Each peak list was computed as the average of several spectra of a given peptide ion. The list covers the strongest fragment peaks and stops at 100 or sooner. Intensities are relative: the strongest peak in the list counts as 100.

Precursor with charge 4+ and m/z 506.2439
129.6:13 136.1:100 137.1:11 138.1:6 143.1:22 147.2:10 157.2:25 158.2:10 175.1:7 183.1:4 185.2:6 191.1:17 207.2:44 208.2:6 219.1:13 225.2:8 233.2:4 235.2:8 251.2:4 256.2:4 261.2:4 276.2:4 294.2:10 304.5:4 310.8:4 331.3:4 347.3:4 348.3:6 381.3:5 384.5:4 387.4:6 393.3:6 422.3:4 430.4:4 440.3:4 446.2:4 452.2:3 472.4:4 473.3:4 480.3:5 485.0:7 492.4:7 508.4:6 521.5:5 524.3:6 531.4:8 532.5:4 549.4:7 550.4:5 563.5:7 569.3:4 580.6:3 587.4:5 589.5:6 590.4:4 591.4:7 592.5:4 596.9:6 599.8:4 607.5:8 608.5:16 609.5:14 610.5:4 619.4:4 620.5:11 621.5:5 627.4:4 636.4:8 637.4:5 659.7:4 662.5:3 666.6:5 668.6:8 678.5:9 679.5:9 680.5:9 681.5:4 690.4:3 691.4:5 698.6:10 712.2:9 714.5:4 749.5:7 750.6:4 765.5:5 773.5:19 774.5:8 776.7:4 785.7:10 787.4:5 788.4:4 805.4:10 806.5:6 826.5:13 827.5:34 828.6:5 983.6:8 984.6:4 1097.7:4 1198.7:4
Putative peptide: AYSMFSHTNPLHQDVFK (very strong)
Modified residues: none; Chemical formula: C92H132N24O26S; Calculated mass: 2020.9465 Da; Share of listed intensity explained: 33%; Residues the ladder does not order: A1-Y2, S3-M4, S6-H7, P10-L11
Fragment assignments:
y1: 147.2
y2: 294.2
y3: 393.3
y4: 508.4
y5: 636.4
y6: 773.5
y8: 983.6
y8++: 492.4
y9: 1097.7
y9++: 549.4
y10: 1198.7
y12++: 712.2
y13++: 785.7
b2: 235.2
a2: 207.2
immonium Y: 136.1
y6 isotope: 774.5
y8 isotope: 984.6

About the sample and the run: Species: Zea mays. Ion dissociation was performed by HCD. Fragment tolerance: 0.5 m/z.